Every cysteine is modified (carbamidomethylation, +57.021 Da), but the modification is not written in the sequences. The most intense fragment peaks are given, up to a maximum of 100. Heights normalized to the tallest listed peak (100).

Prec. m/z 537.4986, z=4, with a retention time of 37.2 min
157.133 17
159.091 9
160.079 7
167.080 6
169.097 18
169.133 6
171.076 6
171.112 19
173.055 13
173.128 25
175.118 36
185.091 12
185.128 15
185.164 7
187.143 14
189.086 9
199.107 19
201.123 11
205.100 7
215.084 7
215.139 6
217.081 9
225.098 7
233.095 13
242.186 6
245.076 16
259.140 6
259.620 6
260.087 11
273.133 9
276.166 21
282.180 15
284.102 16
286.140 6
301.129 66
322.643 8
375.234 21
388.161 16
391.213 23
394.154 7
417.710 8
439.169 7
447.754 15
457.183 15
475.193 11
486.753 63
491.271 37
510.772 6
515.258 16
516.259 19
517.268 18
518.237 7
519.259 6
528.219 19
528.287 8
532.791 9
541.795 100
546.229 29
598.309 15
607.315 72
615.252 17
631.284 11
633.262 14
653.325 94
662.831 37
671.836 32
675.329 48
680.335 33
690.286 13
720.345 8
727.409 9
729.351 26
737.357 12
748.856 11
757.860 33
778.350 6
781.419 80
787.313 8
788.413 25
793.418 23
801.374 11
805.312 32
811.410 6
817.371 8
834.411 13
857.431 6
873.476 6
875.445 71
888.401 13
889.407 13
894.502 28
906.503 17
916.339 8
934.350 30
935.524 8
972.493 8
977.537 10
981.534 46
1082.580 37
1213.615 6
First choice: YHSSASGDEMTSLKDYVTR, probability 0.99
Elemental formula: C90H139N25O34S
Explained intensity: 64%
Bonds covered: 16 of 18
Measured neutral mass: 2145.965 Da
Peak assignments: y1 +R (175.118); y2 +T (276.166); y3 +V (375.234); y5 +DY (653.325); y6 +K (781.419); y6(2+) (391.213); y7 +L (894.502); y7(2+) (447.754); y8 +S (981.534); y8(2+) (491.271); y9 +T (1082.580); y9(2+) (541.795); y10 +M (1213.615); y10(2+) (607.315); y11(2+) +E (671.836); y12(2+) +D (729.351); y13(2+) +G (757.860); y14(2+) +S (801.374); b2 +YH (301.129); b3 +S (388.161); b4 +S (475.193); b5 +A (546.229); b6 +S (633.262); b7 +G (690.286); b8 +D (805.312); b9 +E (934.350); y2-17 (259.140); y9-18(2+) (532.791); y10-18(2+) (598.309); y11-18(2+) (662.831); y12-18(2+) (720.345); y13-18(2+) (748.856); b4-18 (457.183); b5-18 (528.219); b6-18 (615.252); b8-18(2+) (394.154); b9-18 (916.339); a2 (273.133); a5 (518.237); internal TS-18 (171.076); internal GD (173.055); internal SL-28 (173.128); internal TS (189.086); internal SL (201.123); internal MT-28 (205.100); internal MT-18 (215.084); internal DE-28 (217.081); internal HS (225.098); internal MT (233.095); internal LK (242.186); internal DE (245.076); internal SGD (260.087)

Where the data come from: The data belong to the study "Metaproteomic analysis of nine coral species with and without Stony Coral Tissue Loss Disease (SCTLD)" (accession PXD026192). Recorded for this sample: organism: Dichocoenia stokesii; material: coral nubbin (tissue with skeleton). Digestion: trypsin. MS instrument: Orbitrap Fusion Lumos.